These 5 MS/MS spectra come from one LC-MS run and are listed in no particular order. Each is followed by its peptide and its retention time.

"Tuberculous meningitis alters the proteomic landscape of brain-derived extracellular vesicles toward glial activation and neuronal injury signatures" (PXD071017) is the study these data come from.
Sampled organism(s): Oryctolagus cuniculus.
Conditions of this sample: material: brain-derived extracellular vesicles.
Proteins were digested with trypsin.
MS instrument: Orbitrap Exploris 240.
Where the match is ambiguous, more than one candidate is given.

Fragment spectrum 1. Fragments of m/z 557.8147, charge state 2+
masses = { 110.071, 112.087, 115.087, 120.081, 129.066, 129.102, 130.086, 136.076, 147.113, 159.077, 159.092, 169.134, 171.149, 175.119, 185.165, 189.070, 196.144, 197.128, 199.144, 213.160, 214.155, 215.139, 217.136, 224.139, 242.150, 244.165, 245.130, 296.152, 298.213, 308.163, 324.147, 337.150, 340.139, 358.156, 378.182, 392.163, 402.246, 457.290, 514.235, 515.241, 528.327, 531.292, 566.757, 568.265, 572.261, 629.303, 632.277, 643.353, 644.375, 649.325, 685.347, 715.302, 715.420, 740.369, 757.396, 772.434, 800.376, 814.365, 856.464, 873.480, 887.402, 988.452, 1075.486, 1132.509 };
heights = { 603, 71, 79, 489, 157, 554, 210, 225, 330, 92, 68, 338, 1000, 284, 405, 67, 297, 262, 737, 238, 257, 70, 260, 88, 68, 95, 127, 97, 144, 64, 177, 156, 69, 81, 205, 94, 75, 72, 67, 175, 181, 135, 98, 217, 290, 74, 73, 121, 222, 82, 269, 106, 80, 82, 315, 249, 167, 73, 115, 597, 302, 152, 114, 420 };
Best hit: QITGALENIR
Confidence: secure, 99%
Assigned peaks:
175.119	y1
402.246	y3
531.292	y4
644.375	y5
772.434	y7
873.480	y8
242.150	b2
224.139	b2-H2O
214.155	a2
112.087	Imm-R-NH3
Likely co-fragmented peptide: VVVLMGSTSDLGHC[+57.0215]AK [z=3] - y1 147.113, b2 199.144, b3 298.213, y3 378.182, y4 515.241, y5 572.261, y6 685.347, y7 800.376, y8 887.402, y9 988.452, y10 1075.486, y11 1132.509
RT: 41.0 min

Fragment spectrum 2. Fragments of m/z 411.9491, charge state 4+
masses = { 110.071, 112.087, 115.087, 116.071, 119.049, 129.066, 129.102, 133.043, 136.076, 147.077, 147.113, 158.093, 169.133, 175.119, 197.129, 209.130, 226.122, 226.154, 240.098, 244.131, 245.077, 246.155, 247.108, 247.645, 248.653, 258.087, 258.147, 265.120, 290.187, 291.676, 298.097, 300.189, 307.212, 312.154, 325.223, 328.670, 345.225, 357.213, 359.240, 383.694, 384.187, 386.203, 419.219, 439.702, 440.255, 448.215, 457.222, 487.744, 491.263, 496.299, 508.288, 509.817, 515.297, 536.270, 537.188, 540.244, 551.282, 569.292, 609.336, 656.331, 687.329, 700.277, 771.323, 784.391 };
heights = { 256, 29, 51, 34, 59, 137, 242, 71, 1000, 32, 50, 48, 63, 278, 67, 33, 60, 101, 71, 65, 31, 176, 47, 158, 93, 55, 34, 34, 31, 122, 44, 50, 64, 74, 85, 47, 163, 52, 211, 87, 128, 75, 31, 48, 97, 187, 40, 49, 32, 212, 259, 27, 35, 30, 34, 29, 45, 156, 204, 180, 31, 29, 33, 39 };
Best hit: KPVDEYEQC[+57.0215]HLAR
Confidence: secure, 99%
Assigned peaks:
175.119	y1
246.155	y2
359.240	y3
496.299	y4
248.653	y4^2+
656.331	y5
328.670	y5^2+
784.391	y6
457.222	y7^2+
226.154	b2
325.223	b3
440.255	b4
569.292	b5
158.093	y1-NH3
384.187	y6-NH3^2+
448.215	y7-H2O^2+
209.130	b2-NH3
307.212	b3-H2O
551.282	b5-H2O
169.133	int. PV-CO
197.129	int. PV
245.077	int. DE
298.097	int. C[+57.0215]H
312.154	int. PVD
110.071	Imm-H
112.087	Imm-R-NH3
133.043	Imm-C(cam)
136.076	Imm-Y
RT: 26.4 min

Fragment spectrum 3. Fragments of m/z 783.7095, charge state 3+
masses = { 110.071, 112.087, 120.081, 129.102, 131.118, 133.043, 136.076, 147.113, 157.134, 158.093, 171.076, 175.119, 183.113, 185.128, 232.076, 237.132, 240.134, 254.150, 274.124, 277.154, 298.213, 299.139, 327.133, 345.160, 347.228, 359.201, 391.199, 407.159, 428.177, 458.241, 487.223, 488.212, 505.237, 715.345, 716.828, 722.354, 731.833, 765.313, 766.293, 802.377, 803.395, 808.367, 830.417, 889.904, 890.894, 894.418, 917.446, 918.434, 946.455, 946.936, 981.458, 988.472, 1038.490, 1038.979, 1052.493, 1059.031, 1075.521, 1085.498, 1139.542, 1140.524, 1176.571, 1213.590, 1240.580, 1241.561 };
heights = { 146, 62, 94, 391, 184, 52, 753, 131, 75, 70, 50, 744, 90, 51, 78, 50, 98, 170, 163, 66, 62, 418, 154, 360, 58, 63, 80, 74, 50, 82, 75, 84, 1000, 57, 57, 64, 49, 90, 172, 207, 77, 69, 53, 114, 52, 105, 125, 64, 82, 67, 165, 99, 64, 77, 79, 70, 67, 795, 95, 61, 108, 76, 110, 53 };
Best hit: LC[+57.0215]ALLYGDTEKPADSGGNQPSR
Confidence: secure, 99%
Assigned peaks:
175.119	y1
359.201	y3
715.345	y7
802.377	y8
1085.498	y11
1213.590	y12
722.354	y14^2+
808.367	y16^2+
889.904	y17^2+
946.455	y18^2+
1038.490	y20^2+
274.124	b2
345.160	b3
458.241	b4
158.093	y1-NH3
298.213	int. ALL
428.177	int. PADSG
112.087	Imm-R-NH3
133.043	Imm-C(cam)
136.076	Imm-Y
Likely co-fragmented peptide: YYTSASGDEM[+15.9949]VSLK [z=2] - y1 147.113, b2 327.133, y3 347.228, y8 894.418, y9 981.458, y10 1052.493, y12 1240.580
RT: 40.7 min

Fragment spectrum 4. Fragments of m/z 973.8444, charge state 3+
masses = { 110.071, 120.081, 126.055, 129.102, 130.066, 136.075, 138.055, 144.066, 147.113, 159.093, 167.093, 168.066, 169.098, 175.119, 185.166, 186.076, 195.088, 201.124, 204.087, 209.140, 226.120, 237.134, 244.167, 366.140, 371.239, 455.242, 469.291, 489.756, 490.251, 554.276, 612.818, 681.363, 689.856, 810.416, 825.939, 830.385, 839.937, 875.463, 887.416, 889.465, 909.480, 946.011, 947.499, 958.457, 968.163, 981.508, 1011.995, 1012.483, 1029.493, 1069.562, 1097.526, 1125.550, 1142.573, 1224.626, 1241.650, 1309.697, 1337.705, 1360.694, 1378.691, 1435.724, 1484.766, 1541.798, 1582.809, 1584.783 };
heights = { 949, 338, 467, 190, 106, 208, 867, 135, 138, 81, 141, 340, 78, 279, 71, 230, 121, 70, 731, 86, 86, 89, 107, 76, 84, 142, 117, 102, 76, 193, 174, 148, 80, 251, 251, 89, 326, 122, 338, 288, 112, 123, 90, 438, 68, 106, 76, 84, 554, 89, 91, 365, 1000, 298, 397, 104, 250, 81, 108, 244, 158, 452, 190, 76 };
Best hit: RAAVAPDEVSEVIFGHVLAAGC[+57.0215]GQNPVR
Confidence: probable, 90%
Assigned peaks:
175.119	y1
371.239	y3
830.385	y7
887.416	y8
958.457	y9
1029.493	y10
1142.573	y11
1241.650	y12
1378.691	y13
689.856	y13^2+
1435.724	y14
1582.809	y15
469.291	b5
681.363	b7
810.416	b8
909.480	b9
455.242	b9^2+
1125.550	b11
1224.626	b12
612.818	b12^2+
1337.705	b13
1484.766	b14
1541.798	b15
839.937	b16^2+
889.465	b17^2+
946.011	b18^2+
981.508	b19^2+
1012.483	y10-NH3
489.756	b10-H2O^2+
490.251	b10-NH3^2+
554.276	b11-H2O^2+
968.163	prec-NH3^3+
167.093	int. GH-CO
169.098	int. AP
195.088	int. GH
209.140	int. HV-CO
237.134	int. HV
110.071	Imm-H
120.081	Imm-F
RT: 64.5 min

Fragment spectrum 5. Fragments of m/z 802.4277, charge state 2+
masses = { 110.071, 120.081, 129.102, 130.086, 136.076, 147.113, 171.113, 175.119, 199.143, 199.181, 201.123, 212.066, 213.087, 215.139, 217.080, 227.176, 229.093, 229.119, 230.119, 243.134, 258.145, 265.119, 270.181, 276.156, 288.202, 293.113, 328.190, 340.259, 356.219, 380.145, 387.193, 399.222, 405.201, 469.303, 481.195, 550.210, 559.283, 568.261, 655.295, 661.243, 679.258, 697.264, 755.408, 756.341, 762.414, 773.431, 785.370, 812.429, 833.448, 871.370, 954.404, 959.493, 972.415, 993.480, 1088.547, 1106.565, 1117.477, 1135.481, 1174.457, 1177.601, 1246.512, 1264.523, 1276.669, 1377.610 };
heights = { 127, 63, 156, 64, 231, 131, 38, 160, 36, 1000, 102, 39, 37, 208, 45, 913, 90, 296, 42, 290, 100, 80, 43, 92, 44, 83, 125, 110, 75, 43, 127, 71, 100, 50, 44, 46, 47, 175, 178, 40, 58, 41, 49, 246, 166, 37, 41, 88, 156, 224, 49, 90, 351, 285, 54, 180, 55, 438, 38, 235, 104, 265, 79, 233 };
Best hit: VEVVALC[+57.0215]AGSGSSVLR
Confidence: secure, 99%
Assigned peaks:
175.119	y1
288.202	y2
762.414	y8
833.448	y9
993.480	y10
1106.565	y11
1177.601	y12
1276.669	y13
229.119	b2
328.190	b3
1088.547	y11-H2O
201.123	a2
270.181	int. VVA
399.222	int. EVVA
Likely co-fragmented peptide: LLLEYTDTSYEEK [z=2] - y1 147.113, b2 227.176, y2 276.156, b3 340.259, y3 405.201, b4 469.303, y4 568.261, y5 655.295, y6 756.341, y7 871.370, y8 972.415, y9 1135.481, y10 1264.523, y11 1377.610
RT: 51.4 min